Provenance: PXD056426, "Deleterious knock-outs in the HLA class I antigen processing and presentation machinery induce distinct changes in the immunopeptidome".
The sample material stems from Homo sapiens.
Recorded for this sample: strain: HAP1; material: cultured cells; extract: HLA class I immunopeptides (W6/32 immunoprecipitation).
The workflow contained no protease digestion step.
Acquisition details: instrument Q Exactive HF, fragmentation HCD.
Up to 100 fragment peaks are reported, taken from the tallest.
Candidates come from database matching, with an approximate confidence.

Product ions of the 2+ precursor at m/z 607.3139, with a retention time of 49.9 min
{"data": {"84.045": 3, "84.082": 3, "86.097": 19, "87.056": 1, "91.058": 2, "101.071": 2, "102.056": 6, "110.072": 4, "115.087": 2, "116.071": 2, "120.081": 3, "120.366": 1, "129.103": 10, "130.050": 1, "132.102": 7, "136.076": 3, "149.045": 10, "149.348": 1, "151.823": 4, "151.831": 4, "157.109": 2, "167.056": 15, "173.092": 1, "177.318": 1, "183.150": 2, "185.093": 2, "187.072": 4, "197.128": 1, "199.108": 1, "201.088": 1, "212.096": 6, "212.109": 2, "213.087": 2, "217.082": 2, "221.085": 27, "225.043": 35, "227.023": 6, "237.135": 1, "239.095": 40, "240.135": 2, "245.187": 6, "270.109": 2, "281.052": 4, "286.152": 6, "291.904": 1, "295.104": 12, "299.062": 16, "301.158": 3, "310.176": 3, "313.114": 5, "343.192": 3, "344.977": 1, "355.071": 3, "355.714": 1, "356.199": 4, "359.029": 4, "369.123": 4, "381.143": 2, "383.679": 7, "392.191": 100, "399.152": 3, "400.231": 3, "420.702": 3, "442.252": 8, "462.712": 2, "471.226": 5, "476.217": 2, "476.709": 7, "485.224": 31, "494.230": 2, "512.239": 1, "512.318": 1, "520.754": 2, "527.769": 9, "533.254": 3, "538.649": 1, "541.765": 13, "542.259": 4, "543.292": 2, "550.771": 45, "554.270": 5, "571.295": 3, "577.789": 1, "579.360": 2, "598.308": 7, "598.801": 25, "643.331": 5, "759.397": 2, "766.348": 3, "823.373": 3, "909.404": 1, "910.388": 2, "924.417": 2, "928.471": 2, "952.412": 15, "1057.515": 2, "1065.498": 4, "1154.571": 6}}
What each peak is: 132.102 -> y1 | 245.187 -> y2 | 643.331 -> y6 | 928.471 -> y8 | 1057.515 -> y9 | 286.152 -> b2 | 442.252 -> b3 | 571.295 -> b4 | 392.191 -> b6(2+) | 420.702 -> b7(2+) | 485.224 -> b8(2+) | 541.765 -> b9(2+) | 520.754 -> y9-17(2+) | 554.270 -> b4-17 | 766.348 -> b6-17 | 383.679 -> b6-17(2+) | 823.373 -> b7-17 | 952.412 -> b8-17 | 476.217 -> b8-18(2+) | 476.709 -> b8-17(2+) | 1065.498 -> b9-17 | 533.254 -> b9-17(2+) | 598.308 -> p-18(2+) | 598.801 -> p-17(2+) | 185.093 -> int. PD-28 | 187.072 -> int. GE | 213.087 -> int. PD | 270.109 -> int. PDG | 399.152 -> int. EPDG | 512.239 -> int. PDGEL | 84.045 -> immonium E-18 | 86.097 -> immonium L/I | 102.056 -> immonium E
Best candidate: REREPDGELL (99%)
PTMs: none
Chemical formula: C50H84N16O19
Theoretical neutral mass: 1212.6099 Da
Precursor mass error: +2.8 ppm
Explained intensity: 46%
Backbone bonds with an ion: 8 of 9
Source protein: OTU domain-containing protein 7B (OTUD7B, Q6GQQ9)
Species: Homo sapiens
Observed mass: 1212.613 Da